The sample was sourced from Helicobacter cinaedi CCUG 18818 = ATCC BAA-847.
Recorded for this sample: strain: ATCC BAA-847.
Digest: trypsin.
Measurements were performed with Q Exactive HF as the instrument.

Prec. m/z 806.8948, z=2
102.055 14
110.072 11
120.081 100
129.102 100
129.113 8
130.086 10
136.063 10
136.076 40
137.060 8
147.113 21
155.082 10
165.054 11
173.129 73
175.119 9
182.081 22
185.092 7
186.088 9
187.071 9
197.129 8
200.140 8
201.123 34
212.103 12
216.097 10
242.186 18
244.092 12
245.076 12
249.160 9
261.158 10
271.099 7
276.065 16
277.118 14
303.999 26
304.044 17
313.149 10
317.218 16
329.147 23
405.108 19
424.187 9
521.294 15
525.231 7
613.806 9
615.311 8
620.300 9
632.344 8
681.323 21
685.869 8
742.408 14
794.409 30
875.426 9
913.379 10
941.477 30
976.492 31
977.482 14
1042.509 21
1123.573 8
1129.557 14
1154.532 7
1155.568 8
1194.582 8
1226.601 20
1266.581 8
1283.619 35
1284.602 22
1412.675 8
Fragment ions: 102.055 -> imm(E) | 120.081 -> imm(F) | 129.113 -> imm(R) | 136.076 -> imm(Y) | 175.119 -> y1 | 976.492 -> y8 | 1123.573 -> y9 | 1194.582 -> y10
Top candidate: AISM[Oxidation]AFPIYNEGQR, good, 90%
Modifications: oxidation on M4; Precursor error: +2.2 ppm; Matched intensity: 19%; Backbone bonds with an ion: 4 of 13; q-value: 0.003; Observed mass: 1611.775 Da; Residues whose order the peaks leave open: A1-M4, P7-Q13